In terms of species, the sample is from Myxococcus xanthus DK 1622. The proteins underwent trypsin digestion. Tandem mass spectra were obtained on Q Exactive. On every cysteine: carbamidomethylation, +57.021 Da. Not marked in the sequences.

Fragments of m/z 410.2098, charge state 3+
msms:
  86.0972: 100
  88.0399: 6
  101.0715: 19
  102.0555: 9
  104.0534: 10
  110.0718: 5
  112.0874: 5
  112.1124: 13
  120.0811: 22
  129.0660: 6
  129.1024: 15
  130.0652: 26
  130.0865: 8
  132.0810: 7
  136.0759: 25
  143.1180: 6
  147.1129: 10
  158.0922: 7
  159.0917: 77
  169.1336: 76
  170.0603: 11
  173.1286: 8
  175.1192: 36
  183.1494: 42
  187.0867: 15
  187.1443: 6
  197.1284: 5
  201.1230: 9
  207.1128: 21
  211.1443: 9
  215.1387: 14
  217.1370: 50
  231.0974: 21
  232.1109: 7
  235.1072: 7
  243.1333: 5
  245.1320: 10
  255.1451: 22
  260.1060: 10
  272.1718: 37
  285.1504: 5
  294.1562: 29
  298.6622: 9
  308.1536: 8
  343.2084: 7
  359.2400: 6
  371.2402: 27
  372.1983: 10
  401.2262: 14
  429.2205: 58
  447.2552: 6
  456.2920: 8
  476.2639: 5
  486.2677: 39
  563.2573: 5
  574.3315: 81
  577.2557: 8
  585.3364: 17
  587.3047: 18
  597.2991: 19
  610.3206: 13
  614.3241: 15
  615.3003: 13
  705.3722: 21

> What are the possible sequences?
1) RGTGGWQDVPR: 0.99

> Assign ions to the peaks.
88.04 (immonium D), 101.07 (immonium Q), 112.09 (immonium R-NH3), 158.09 (b_3++), 159.09 (immonium W), 175.12 (y_1+), 255.15 (y_2-NH3+), 272.17 (y_2+), 298.66 (y_5-H2O++), 308.15 (b_6++), 371.24 (y_3+), 372.20 (b_4+), 401.23 (a_5+), 429.22 (b_5+), 486.27 (y_4+), 587.30 (a_6+), 614.32 (y_5+), 615.30 (b_6+)

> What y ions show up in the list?
y1, y2, y3, y4 and y5.

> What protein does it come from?
Lipoprotein (MXAN_3573, Q1D6G0), residues 174 to 184.

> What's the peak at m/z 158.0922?
That peak, m/z 158.0922, is b_3++: the first 3 residues (RGT), charge 2+.